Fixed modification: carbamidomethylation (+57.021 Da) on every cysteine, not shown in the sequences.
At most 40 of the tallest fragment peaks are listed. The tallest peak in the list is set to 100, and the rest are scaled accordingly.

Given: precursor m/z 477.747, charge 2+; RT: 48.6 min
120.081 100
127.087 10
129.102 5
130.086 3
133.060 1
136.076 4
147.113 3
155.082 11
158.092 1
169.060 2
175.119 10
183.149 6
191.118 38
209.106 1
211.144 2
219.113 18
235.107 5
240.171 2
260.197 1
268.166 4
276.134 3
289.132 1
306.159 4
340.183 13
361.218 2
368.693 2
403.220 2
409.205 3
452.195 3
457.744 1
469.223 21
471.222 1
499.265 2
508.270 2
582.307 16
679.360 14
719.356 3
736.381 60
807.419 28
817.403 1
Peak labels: y1 = 175.119, y2 = 306.159, y3 = 469.223, y4 = 582.307, y5 = 679.360, y5++ = 340.183, y6 = 736.381, y6++ = 368.693, y7 = 807.419, b2 = 219.113, b3 = 276.134, y1-NH3 = 158.092, y2-NH3 = 289.132, y3-NH3 = 452.195, y6-NH3 = 719.356, a2 = 191.118, int GP-CO = 127.087, int GP = 155.082, int PI-CO = 183.149, int PI = 211.144, int GPI = 268.166, immonium F = 120.081, immonium Y = 136.076
What it could be:
1. FAGPIYMR (0.99)
Molecular formula: C45H67N11O10S | Share of listed intensity explained: 91% | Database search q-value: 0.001 | Observed mass: 953.479 Da | Residues the ladder does not order: none

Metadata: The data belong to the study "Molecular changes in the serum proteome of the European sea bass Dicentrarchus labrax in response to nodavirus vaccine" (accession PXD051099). The specimen is from Dicentrarchus labrax. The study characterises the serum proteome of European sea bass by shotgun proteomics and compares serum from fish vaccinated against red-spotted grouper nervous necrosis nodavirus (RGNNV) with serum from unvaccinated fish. Recorded for this sample: material: blood serum. Proteolytic enzyme: trypsin. Tandem mass spectra were obtained on Orbitrap Exploris 480.